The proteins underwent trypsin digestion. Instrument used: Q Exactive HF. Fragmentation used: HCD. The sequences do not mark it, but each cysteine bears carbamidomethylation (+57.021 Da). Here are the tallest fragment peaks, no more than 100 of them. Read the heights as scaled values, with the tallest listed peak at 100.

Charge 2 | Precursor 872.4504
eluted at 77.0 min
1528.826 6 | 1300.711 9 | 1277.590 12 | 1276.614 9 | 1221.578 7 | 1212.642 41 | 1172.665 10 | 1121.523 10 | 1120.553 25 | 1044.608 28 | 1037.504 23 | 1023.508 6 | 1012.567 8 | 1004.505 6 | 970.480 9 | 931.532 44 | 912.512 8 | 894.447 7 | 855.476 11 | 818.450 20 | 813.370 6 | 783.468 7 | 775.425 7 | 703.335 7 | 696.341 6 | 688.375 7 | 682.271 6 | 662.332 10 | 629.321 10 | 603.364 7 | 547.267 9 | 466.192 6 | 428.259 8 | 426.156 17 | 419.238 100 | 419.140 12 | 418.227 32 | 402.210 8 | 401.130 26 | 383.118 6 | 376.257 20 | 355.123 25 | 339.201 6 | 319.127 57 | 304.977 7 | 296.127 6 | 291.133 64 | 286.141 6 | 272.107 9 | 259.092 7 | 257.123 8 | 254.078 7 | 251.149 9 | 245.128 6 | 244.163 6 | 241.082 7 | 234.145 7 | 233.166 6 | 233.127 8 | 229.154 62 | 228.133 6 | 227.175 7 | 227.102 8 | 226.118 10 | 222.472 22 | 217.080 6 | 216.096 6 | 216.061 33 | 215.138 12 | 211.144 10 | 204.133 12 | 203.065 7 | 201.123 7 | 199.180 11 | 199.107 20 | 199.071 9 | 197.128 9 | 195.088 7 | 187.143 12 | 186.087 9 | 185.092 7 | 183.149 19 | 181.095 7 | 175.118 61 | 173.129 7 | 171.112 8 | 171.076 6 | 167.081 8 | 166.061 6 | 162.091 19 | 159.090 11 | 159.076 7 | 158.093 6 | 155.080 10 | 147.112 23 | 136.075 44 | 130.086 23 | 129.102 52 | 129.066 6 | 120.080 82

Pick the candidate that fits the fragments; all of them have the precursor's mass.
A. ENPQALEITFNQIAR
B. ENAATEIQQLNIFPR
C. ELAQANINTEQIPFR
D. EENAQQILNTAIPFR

EENAQQILNTAIPFR (D). b and y ion matches: 1 for A, 2 for B, 3 for C and 9 for D.

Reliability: 99%
Fragment ions:
419.24: y3
120.08: imm. F
175.12: y1
931.53: y8
1044.61: y9
355.12: b3-H2O
818.45: y7
426.16: b4-H2O
1172.67: y10
402.21: y3-NH3
259.09: b2
241.08: b2-H2O
603.36: y5
682.27: b6-H2O
813.37: b7
158.09: y1-NH3